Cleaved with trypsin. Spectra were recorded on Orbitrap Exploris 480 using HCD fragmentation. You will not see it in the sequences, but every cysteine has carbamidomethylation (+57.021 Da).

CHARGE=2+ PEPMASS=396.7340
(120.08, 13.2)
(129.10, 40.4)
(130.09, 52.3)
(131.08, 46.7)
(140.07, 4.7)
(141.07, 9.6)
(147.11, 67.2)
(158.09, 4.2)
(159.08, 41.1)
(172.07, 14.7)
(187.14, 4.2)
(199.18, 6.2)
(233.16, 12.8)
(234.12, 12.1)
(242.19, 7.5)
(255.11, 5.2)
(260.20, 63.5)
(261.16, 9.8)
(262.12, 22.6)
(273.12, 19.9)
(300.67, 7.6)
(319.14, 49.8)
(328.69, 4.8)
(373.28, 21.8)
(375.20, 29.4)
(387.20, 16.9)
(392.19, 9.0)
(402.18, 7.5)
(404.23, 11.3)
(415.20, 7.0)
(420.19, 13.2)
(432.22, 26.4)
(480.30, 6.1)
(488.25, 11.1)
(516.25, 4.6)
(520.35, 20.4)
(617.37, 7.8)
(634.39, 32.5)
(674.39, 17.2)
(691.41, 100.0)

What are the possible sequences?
{"TGNFIIK": "firm, 99%"}

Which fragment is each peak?
147.11 [y1], 260.20 [y2], 373.28 [y3], 520.35 [y4], 634.39 [y5], 691.41 [y6], 159.08 [b2], 273.12 [b3], 420.19 [b4], 129.10 [y1-H2O], 130.09 [y1-NH3], 242.19 [y2-H2O], 617.37 [y5-NH3], 674.39 [y6-NH3], 141.07 [b2-H2O], 255.11 [b3-H2O], 402.18 [b4-H2O], 516.25 [b5-NH3], 131.08 [a2], 392.19 [a4], 172.07 [GN internal], 233.16 [FI-CO internal], 234.12 [NF-CO internal], 261.16 [FI internal], 262.12 [NF internal], 319.14 [GNF internal], 375.20 [NFI internal], 432.22 [GNFI internal], 120.08 [imm. F]

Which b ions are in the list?
b2, b3 and b4.

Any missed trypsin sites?
Missed cleavages: none.